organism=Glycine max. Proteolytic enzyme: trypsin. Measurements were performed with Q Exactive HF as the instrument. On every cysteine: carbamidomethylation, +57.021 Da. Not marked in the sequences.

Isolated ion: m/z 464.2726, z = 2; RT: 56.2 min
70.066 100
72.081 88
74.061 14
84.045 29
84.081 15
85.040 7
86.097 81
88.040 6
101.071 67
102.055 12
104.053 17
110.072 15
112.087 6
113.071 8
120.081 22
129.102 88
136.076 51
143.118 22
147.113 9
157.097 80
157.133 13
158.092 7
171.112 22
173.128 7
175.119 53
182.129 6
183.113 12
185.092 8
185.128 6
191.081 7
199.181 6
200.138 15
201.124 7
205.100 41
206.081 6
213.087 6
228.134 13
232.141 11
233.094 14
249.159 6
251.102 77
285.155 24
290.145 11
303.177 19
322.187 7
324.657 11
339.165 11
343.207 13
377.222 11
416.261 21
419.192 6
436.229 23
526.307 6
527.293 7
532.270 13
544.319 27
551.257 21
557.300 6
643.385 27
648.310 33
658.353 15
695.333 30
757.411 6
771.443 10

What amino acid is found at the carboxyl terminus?
That is arginine (R).

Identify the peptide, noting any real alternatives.
* GVQVQIAGR [0.99]

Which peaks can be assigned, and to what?
72.081 imm V
84.045 imm Q-NH3
86.097 imm L/I
101.071 imm Q
112.087 imm R-NH3
129.102 a2
157.097 b2
158.092 y1-NH3
175.119 y1
232.141 y2
285.155 b3
303.177 y3
416.261 y4
527.293 y5-NH3
544.319 y5
643.385 y6
771.443 y7

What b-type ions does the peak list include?
b2 and b3.

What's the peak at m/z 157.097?
m/z 157.097 is due to b2, that is, the first 2 residues (GV), charge 1+.

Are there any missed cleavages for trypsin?
Zero missed sites.

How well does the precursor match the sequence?
m/z calculated: 464.2722. Resulting error: +1.0 ppm.